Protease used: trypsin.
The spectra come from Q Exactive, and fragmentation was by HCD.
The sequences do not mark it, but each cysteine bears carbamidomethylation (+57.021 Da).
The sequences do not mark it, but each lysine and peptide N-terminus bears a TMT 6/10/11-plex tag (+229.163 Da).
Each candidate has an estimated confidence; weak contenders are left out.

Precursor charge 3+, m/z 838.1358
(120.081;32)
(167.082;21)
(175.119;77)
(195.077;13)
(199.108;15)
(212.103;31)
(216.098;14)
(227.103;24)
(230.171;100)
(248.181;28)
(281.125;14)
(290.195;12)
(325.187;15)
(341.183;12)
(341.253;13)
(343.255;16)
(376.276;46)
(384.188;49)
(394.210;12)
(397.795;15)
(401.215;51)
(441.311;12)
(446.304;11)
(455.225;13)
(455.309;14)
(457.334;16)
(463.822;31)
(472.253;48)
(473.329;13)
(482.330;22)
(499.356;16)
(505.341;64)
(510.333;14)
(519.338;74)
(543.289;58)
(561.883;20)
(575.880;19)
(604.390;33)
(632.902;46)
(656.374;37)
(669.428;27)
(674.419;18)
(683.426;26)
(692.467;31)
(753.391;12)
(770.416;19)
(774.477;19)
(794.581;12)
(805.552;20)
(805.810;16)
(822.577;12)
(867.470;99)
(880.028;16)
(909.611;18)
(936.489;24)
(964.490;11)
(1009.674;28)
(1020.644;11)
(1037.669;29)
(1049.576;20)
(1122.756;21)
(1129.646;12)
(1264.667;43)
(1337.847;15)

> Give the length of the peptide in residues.
21 amino acid residues.

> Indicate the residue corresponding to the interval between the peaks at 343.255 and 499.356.
A gap of 156.101 fits arginine (R), residue mass 156.101.

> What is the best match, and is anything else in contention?
LRPLLSQLGGTLS[Phospho]PNLAAPER, 0.99

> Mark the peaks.
* 175.119 = y1
* 199.108 = int(PE-CO)
* 212.103 = int(PN)
* 216.098 = int(SQ)
* 227.103 = int(PE)
* 230.171 = tag ion
* 290.195 = b3-NH3(2+)
* 325.187 = int(PNL)
* 343.255 = b1
* 384.188 = y3-NH3
* 401.215 = y3
* 446.304 = b6-H2O(2+)
* 455.225 = y4-NH3
* 455.309 = b6(2+)
* 472.253 = y4
* 482.330 = b2-NH3
* 499.356 = b2
* 510.333 = b7-H2O(2+)
* 519.338 = b7(2+)
* 543.289 = y5
* 575.880 = b8(2+)
* 604.390 = b9(2+)
* 632.902 = b10(2+)
* 656.374 = y6
* 674.419 = b11-H2O(2+)
* 683.426 = b11(2+)
* 692.467 = b4-NH3
* 753.391 = y7-NH3
* 770.416 = y7
* 774.477 = b13-H3PO4(2+)
* 794.581 = a5
* 805.552 = b5-NH3
* 822.577 = b5
* 867.470 = y8
* 880.028 = b15-H3PO4(2+)
* 909.611 = b6
* 936.489 = y9-H3PO4
* 1009.674 = a7
* 1020.644 = b7-NH3
* 1037.669 = b7
* 1049.576 = y10-H3PO4
* 1264.667 = y13-H3PO4

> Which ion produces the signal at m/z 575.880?
m/z 575.880 is b8(2+): the first 8 residues (LRPLLSQL), charge 2+.